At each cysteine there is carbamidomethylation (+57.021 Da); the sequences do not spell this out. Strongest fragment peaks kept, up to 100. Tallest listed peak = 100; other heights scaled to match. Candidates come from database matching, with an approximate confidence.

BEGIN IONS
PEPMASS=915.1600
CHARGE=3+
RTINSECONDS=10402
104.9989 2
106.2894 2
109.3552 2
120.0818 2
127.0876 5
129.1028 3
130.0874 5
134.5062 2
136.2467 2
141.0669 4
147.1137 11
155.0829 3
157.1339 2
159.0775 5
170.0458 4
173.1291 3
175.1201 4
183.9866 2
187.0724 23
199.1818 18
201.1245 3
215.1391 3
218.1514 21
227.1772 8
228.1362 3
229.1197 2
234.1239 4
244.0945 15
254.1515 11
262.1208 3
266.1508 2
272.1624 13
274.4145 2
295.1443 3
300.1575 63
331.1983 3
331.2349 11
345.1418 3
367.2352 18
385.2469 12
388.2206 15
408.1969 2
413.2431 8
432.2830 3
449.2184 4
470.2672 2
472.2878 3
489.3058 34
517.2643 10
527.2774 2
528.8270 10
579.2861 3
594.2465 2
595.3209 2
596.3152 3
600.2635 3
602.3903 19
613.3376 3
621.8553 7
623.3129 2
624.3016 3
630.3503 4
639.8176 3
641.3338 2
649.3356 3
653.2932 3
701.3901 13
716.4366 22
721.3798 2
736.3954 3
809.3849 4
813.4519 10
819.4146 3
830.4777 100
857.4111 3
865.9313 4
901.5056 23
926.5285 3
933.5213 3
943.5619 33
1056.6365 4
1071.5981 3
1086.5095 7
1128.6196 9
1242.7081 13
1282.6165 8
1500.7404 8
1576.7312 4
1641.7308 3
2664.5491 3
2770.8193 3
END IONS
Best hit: (+42.01)-QTLTIVDTGIGMTKADLINNLGTIAK, good, 85%; another sequence or form, speculative, 15%
Calculated mass: 2742.4837 Da; Mass error: -9.3 ppm; Bond coverage: 11 of 25
Assignments: 147.1137 -> y1 | 218.1514 -> y2 | 331.2349 -> y3 | 432.2830 -> y4 | 489.3058 -> y5 | 602.3903 -> y6 | 716.4366 -> y7 | 830.4777 -> y8 | 943.5619 -> y9 | 472.2878 -> y9++ | 1056.6365 -> y10 | 528.8270 -> y10++ | 1242.7081 -> y12 | 621.8553 -> y12++ | 129.1028 -> y1-H2O | 130.0874 -> y1-NH3 | 201.1245 -> y2-NH3 | 813.4519 -> y8-NH3 | 926.5285 -> y9-NH3 | 141.0669 -> int(TG-H2O) | 159.0775 -> int(TG) | 187.0724 -> int(AD) | 199.1818 -> int(LI-CO) | 215.1391 -> int(TL) | 227.1772 -> int(LI) | 228.1362 -> int(IN) | 229.1197 -> int(DL) | 254.1515 -> int(TGI-H2O) | 272.1624 -> int(TGI) | 300.1575 -> int(ADL) | 385.2469 -> int(LGTI) | 413.2431 -> int(ADLI)

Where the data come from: The sample derives from Homo sapiens. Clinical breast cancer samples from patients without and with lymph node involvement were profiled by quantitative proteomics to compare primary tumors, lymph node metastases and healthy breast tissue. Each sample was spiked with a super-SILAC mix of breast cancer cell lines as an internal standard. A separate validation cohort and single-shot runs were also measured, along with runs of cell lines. Tissue lysates mixed with a heavy-labelled super-SILAC cell line mix, digested, mostly fractionated (e.g. into several fractions per sample) or run single-shot; LC-MS/MS on a Q Exactive. The technique used to fragment the peptides was HCD.